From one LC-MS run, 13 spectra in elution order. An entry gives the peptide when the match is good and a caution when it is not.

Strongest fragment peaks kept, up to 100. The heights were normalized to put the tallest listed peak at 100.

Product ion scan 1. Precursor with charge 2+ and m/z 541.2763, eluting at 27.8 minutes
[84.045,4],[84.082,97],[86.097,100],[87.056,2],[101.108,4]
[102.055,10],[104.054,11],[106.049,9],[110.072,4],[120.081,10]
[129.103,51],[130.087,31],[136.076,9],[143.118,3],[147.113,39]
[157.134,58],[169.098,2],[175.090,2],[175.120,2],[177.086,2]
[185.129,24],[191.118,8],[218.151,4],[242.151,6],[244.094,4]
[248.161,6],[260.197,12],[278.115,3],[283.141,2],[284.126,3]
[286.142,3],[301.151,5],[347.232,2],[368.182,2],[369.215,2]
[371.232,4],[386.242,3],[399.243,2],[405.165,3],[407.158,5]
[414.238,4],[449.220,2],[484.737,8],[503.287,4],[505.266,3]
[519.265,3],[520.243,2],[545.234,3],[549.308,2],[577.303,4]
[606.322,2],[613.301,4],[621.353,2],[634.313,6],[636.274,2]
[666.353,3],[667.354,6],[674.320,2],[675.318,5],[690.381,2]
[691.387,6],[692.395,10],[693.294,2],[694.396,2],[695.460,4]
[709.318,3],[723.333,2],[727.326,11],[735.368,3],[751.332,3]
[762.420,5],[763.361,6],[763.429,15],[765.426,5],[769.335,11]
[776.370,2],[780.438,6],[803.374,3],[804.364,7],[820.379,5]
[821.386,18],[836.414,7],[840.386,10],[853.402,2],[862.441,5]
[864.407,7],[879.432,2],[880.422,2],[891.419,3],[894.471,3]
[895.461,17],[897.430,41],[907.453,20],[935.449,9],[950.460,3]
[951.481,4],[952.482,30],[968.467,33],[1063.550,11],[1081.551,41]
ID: unknown

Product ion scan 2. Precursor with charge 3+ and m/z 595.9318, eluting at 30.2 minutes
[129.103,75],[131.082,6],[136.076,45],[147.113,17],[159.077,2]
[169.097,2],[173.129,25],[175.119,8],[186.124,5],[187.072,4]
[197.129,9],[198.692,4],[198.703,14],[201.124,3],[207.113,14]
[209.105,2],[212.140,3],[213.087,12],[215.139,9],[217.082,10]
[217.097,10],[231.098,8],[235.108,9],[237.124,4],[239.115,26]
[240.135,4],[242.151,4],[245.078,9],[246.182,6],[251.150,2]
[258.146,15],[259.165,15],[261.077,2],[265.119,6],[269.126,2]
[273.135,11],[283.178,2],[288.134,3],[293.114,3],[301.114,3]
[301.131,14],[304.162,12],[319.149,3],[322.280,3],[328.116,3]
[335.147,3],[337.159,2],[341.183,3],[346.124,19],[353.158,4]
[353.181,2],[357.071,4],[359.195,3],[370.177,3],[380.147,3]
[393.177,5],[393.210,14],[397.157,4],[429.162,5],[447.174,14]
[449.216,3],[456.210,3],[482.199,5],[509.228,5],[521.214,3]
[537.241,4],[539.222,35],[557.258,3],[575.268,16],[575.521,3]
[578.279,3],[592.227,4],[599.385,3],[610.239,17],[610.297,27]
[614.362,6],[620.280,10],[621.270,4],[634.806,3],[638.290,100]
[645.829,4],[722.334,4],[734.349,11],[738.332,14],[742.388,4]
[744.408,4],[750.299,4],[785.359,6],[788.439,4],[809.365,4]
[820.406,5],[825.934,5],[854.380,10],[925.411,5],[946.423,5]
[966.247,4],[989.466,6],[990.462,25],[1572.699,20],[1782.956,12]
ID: no reliable match

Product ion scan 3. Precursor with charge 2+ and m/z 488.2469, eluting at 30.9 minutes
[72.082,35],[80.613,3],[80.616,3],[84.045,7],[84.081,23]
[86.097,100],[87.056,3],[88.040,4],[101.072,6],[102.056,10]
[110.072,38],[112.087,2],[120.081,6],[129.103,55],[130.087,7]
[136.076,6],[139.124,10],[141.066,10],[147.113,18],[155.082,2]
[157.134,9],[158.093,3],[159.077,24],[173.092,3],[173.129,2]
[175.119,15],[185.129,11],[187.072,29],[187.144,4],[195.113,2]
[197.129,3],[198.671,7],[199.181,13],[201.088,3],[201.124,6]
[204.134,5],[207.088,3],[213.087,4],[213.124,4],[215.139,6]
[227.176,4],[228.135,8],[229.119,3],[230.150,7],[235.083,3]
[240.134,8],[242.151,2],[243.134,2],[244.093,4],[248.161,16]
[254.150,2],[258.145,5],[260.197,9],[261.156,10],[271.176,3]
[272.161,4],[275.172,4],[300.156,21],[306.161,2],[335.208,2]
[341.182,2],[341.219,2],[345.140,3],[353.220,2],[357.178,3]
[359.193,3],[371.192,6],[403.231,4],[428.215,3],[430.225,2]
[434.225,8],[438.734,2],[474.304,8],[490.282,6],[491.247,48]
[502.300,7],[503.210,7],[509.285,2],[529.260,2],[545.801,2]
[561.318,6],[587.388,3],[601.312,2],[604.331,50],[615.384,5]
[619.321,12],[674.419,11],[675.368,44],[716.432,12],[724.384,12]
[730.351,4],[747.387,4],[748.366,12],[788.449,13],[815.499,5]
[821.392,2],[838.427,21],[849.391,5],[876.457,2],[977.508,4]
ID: no reliable match
Some peaks fit a peptide that may have been co-isolated: GELALGGETK (2+, m/z 487.76): 147.113 = y1, 187.072 = b2, 248.161 = y2, 300.156 = b3, 371.192 = b4, 434.225 = y4, 491.247 = y5, 604.331 = y6, 675.368 = y7, 788.449 = y8

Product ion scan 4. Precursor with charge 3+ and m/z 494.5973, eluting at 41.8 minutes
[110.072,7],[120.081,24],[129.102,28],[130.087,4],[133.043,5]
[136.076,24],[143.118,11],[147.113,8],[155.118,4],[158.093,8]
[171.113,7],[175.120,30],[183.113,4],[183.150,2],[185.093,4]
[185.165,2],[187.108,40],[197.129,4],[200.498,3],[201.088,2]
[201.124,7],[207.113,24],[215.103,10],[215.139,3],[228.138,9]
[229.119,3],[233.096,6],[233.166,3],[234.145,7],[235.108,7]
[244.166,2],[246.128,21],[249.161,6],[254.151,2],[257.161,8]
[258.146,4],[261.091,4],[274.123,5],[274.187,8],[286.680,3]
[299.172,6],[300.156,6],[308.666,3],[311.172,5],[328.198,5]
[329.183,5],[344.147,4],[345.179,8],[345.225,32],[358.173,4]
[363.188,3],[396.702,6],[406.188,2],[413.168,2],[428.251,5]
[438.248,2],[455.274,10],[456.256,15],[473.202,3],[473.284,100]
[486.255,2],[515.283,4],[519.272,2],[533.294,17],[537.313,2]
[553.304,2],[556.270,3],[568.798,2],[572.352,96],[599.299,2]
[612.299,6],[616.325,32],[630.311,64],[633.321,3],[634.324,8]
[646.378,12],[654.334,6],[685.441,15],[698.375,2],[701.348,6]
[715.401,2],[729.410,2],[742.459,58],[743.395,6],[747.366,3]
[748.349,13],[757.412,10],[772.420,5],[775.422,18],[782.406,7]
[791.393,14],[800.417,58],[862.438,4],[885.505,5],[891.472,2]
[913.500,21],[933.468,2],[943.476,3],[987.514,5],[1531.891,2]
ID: no reliable match

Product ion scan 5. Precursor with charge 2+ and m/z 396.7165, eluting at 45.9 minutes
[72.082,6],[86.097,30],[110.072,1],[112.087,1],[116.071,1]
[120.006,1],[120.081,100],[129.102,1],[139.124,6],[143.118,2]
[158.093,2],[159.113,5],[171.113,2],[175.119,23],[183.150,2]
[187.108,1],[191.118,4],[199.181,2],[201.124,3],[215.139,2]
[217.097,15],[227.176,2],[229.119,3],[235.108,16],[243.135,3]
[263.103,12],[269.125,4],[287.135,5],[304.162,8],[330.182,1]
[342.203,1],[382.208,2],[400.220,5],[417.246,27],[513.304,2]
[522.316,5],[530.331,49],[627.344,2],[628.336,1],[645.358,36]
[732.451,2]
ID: no confident match

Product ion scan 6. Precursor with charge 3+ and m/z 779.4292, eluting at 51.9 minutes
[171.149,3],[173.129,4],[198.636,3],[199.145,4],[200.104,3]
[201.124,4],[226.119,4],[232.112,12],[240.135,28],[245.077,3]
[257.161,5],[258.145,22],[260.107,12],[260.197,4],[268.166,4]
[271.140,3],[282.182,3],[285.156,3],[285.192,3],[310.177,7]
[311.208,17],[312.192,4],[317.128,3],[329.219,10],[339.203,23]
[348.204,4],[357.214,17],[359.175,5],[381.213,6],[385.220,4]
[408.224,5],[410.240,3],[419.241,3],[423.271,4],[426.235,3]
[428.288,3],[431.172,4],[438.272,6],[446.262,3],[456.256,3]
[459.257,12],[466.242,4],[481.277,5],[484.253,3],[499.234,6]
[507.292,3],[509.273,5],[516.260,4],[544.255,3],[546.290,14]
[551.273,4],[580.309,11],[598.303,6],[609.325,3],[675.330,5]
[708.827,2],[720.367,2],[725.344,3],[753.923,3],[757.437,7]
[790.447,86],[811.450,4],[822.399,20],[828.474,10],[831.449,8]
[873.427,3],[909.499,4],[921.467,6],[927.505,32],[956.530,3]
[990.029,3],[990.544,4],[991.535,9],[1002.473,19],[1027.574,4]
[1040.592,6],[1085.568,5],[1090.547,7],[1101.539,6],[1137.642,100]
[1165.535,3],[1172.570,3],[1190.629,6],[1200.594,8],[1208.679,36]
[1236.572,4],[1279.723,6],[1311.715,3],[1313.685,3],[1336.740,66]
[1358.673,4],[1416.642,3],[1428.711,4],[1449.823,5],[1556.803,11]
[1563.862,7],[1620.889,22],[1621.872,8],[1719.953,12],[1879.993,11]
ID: no peptide assigned
Some peaks fit a peptide that may have been co-isolated: VGTVVC(cam)VGGGIGAAPLHPIAQAYK (3+, m/z 779.09): 258.145 = b3, 310.177 = y2, 357.214 = b4, 381.213 = y3, 509.273 = y4, 580.309 = y5, 790.447 = y7, 927.505 = y8, 1040.592 = y9, 1137.642 = y10, 1208.679 = y11, 1279.723 = y12, 1336.740 = y13, 1449.823 = y14, 1563.862 = y16, 1620.889 = y17, 1719.953 = y18, 1879.993 = y19

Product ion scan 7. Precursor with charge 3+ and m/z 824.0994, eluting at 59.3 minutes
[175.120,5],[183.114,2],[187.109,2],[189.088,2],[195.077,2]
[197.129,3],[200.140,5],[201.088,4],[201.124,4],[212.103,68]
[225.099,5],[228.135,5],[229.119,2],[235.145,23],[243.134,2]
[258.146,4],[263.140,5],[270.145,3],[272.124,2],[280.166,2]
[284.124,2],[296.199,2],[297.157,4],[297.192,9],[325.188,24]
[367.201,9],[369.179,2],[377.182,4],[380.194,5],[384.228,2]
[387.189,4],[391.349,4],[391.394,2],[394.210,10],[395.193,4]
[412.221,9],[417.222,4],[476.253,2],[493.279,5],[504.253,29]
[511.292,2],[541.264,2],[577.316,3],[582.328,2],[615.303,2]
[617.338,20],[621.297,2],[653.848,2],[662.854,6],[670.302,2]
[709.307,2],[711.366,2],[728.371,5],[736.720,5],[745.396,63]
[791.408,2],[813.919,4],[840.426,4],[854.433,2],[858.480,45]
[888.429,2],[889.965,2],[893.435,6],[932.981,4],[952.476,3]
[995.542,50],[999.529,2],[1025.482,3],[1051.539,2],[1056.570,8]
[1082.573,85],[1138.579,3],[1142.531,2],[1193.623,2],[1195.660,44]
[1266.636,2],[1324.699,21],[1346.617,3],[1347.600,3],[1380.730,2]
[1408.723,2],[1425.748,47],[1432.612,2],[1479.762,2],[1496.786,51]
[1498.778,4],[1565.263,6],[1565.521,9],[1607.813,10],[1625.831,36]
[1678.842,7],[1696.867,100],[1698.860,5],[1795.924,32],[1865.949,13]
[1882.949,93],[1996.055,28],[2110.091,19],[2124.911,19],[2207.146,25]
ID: none found
Some peaks fit a peptide that may have been co-isolated: VYPNISVAEATELSHIQISQNR (3+, m/z 823.77): 175.120 = y1, 263.140 = b2, 417.222 = y3, 504.253 = y4, 617.338 = y5, 745.396 = y6, 858.480 = y7, 995.542 = y8, 1082.573 = y9, 1195.660 = y10, 1324.699 = y11, 1425.748 = y12, 1496.786 = y13, 1625.831 = y14, 1696.867 = y15, 1795.924 = y16, 1882.949 = y17, 1996.055 = y18, 2110.091 = y19, 2207.146 = y20

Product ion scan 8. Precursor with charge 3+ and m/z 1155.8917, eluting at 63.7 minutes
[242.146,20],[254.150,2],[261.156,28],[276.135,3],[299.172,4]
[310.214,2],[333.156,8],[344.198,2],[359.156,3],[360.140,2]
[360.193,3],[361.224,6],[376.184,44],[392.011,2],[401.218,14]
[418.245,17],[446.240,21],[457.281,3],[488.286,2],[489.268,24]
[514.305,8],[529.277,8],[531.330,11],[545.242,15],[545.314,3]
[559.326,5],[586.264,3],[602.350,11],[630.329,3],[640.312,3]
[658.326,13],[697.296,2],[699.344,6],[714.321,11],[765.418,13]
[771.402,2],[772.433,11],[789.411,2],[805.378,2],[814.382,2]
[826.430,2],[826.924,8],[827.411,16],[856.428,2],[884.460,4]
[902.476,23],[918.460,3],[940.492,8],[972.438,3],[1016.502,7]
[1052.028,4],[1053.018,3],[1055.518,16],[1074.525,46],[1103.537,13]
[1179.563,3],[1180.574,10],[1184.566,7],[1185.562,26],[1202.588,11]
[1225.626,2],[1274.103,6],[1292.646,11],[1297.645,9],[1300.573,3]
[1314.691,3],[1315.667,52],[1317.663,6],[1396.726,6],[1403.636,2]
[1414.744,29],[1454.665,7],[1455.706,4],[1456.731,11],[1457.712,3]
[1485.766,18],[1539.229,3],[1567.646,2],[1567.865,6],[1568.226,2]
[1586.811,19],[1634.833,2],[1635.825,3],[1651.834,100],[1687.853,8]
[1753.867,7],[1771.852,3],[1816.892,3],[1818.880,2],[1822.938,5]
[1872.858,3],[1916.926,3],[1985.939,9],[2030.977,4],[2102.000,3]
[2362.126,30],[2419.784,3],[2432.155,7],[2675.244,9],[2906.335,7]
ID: not identified
Some peaks fit a peptide that may have been co-isolated: AIGDMGIPVYLYEDAATKPER (2+, m/z 1155.08): 545.242 = b6, 658.326 = b7, 772.433 = y7, 1016.502 = y9, 1179.563 = y10, 1292.646 = y11, 1455.706 = y12, 1651.834 = y14

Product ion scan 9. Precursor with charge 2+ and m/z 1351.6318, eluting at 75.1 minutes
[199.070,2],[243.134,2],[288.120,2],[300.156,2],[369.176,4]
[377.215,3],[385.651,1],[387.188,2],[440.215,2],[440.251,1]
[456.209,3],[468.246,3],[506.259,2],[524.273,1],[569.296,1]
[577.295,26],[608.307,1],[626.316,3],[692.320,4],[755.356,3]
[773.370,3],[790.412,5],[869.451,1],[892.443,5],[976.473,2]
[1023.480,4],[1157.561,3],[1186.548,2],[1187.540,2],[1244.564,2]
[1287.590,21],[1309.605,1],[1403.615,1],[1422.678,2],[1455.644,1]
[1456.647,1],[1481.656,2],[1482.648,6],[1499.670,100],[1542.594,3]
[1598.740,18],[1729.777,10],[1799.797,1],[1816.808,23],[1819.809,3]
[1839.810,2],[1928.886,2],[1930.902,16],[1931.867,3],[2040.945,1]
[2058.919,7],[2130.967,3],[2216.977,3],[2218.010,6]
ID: not identified

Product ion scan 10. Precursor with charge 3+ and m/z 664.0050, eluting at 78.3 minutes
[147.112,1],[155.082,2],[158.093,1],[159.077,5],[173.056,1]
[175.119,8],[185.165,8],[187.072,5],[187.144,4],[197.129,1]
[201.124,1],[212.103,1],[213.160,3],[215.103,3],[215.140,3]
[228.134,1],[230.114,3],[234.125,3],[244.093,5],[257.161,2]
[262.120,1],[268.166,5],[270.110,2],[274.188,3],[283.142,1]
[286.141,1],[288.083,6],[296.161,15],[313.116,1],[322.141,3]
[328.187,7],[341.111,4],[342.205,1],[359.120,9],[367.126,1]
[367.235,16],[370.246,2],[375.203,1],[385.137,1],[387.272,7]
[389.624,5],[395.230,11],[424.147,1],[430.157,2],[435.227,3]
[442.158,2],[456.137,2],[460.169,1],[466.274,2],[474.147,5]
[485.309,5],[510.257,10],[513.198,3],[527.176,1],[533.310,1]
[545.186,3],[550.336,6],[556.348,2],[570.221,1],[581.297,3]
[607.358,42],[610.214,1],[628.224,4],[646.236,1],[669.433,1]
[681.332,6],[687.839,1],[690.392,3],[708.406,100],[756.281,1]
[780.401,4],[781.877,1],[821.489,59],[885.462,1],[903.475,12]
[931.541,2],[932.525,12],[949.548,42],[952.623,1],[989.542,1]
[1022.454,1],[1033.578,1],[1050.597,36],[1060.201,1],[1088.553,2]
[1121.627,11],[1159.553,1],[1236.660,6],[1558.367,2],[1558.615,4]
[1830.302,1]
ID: unidentified

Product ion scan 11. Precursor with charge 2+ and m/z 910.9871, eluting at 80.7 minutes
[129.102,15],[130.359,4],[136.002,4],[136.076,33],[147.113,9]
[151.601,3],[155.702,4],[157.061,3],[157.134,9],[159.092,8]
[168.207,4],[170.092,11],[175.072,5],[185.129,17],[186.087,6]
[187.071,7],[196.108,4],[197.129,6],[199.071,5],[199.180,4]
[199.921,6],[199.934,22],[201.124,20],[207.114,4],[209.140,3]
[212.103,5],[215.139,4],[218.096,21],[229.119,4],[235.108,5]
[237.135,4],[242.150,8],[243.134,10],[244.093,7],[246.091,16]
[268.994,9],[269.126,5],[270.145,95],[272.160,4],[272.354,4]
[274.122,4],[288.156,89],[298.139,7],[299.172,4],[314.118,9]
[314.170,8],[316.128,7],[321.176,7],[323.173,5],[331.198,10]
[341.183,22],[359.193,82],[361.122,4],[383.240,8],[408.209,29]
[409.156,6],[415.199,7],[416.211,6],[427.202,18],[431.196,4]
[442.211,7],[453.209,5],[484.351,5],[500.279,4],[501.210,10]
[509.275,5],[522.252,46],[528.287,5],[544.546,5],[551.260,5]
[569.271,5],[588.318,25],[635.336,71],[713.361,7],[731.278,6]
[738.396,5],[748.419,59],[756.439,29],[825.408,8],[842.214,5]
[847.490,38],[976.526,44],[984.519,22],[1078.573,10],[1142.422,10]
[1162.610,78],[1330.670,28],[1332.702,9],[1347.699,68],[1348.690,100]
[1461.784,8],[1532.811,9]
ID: unidentified

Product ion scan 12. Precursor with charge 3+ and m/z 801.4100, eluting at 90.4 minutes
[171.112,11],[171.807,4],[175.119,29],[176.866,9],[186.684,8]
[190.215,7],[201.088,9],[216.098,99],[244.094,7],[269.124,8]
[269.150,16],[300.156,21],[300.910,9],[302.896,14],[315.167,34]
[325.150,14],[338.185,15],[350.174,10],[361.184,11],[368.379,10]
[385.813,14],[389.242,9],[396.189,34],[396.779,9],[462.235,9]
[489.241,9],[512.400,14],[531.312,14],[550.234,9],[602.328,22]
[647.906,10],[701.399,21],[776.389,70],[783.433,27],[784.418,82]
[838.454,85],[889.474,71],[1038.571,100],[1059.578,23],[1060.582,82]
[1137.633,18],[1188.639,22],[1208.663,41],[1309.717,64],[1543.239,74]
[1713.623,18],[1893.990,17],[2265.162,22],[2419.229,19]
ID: not identified
Some peaks fit a peptide that may have been co-isolated: SQVFSTAADGQTAVSIHVLQGER (3+, m/z 801.08): 175.119 = y1, 216.098 = b2, 315.167 = b3, 361.184 = y3, 462.235 = b4, 489.241 = y4, 602.328 = y5, 701.399 = y6, 838.454 = y7, 1038.571 = y9, 1137.633 = y10, 1309.717 = y12

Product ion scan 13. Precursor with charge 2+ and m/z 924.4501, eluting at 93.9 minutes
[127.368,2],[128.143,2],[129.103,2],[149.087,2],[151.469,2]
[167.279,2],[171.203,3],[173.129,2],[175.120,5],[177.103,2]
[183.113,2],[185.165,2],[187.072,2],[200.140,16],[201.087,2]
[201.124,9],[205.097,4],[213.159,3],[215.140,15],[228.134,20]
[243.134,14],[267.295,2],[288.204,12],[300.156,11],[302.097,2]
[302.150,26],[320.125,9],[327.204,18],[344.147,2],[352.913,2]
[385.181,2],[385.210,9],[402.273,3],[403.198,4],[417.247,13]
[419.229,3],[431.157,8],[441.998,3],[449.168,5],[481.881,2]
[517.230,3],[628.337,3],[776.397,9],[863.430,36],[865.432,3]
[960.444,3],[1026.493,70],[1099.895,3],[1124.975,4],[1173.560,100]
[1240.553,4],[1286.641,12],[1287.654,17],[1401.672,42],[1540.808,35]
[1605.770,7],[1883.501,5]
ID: LEGFDIFYSMLDEIR (firm, 99%)
Mass error: +2.4 ppm | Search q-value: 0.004
Peak assignments: 175.120 = y1, 177.103 = internal GF-CO, 187.072 = internal EG, 205.097 = internal GF, 215.140 = a2, 243.134 = b2, 288.204 = y2, 300.156 = b3, 320.125 = internal GFD, 417.247 = y3, 449.168 = internal EGFD, 628.337 = y5-NH3, 776.397 = y6, 863.430 = y7, 1026.493 = y8, 1173.560 = y9, 1286.641 = y10, 1287.654 = y10 M+1, 1401.672 = y11, 1605.770 = y13

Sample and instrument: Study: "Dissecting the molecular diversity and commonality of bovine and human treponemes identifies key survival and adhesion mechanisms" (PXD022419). Proteins were subjected to digestion with trypsin. Spectra from Q Exactive.